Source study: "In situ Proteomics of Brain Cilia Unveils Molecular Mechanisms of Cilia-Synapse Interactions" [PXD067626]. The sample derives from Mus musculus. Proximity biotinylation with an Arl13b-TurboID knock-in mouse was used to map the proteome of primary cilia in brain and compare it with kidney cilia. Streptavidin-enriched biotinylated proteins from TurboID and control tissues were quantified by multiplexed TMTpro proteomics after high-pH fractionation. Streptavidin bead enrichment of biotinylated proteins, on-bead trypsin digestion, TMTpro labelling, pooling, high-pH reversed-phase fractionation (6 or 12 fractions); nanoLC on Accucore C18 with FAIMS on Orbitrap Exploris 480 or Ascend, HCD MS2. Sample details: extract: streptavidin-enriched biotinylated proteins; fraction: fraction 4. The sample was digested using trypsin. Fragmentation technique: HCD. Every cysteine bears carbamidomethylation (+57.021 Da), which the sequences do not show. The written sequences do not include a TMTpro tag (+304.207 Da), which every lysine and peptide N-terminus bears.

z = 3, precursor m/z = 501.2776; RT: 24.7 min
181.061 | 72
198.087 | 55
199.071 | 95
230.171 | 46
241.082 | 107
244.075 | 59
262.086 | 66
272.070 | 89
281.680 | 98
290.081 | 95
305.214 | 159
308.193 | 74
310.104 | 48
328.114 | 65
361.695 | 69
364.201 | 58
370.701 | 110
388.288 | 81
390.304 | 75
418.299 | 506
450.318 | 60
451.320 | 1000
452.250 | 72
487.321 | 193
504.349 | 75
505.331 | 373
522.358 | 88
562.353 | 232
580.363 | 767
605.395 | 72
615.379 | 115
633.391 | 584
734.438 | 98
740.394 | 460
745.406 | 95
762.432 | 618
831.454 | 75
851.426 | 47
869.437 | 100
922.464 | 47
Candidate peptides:
1. LSQECEK, probability 99%
PTMs: only the fixed ones; Elemental formula: C51[13C]14H110N12[15N]4O21S; Monoisotopic mass: 1500.8103 Da; Error: +0.4 ppm; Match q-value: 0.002; From protein: Heat shock 70 kDa protein 4 (Hspa4, Q61316); Residues: 266-272; Observed mass: 1500.811 Da
Annotation:
EC-CO internal	262.086
EC-H2O internal	272.070
y2-H2O++	281.680
EC internal	290.081
tag ion	305.214
y3-H2O++	361.695
y3++	370.701
a1	390.304
b1	418.299
y1	451.320
b2-H2O	487.321
b2	505.331
y2-H2O	562.353
y2	580.363
a3	605.395
b3-H2O	615.379
b3	633.391
a4	734.438
y3	740.394
b4-NH3	745.406
b4	762.432
y4-H2O	851.426
y4	869.437
b5	922.464